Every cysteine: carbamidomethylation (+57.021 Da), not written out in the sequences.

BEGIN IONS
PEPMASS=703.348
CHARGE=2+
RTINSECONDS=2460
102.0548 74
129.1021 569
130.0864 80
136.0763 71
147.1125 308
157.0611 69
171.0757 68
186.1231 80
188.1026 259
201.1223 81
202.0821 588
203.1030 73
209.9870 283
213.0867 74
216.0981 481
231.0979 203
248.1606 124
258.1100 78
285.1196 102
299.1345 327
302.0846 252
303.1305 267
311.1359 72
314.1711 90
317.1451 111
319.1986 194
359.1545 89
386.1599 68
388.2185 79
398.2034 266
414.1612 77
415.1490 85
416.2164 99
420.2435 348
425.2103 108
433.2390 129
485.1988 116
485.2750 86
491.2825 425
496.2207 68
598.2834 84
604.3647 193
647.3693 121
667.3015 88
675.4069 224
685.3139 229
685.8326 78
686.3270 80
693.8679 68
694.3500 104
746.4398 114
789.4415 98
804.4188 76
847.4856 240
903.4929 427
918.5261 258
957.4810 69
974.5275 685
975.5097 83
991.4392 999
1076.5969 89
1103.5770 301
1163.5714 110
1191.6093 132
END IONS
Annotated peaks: 102.0548: imm. E, 129.1021: y1-H2O, 130.0864: y1-NH3, 147.1125: y1, 202.0821: b2, 203.1030: int(TE-CO), 213.0867: int(TE-H2O), 231.0979: int(TE), 248.1606: y2, 285.1196: b3-H2O, 303.1305: b3, 319.1986: y3, 414.1612: b4-H2O, 415.1490: b4-NH3, 420.2435: y4, 485.1988: b5-H2O, 491.2825: y5, 604.3647: y6, 675.4069: y7, 694.3500: precursor-H2O++, 789.4415: y8, 903.4929: y9, 974.5275: y10, 1103.5770: y11
Best candidate: SNTEANNALATATK
Certainty: 99%
Modified residues: none; Chemical formula: C56H96N18O24; Calculated mass: 1404.6845 Da; Backbone bonds with an ion: 12 of 13; Protein: NlpC/P60 domain-containing protein (BSQ49_02730, A0A3S6QSG0); Stretches of unproven order: S1-N2
Another precursor seems to contribute: NTDGTATVTITQGK [z=2] - 216.0981: b2, 433.2390: y4, 647.3693: y6, 746.4398: y7, 847.4856: y8, 918.5261: y9, 1076.5969: y11

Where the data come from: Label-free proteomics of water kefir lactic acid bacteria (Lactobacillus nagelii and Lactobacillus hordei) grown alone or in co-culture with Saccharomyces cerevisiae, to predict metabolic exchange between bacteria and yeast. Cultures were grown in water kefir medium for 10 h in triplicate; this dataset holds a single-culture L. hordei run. Sample conditions: organism: Liquorilactobacillus hordei; strain: TMW 1.1822; material: whole culture cells; treatment: none (single culture); time: 10 hour; medium: water kefir medium. For digestion, trypsin was used. Instrument = Q Exactive HF; fragmentation = HCD.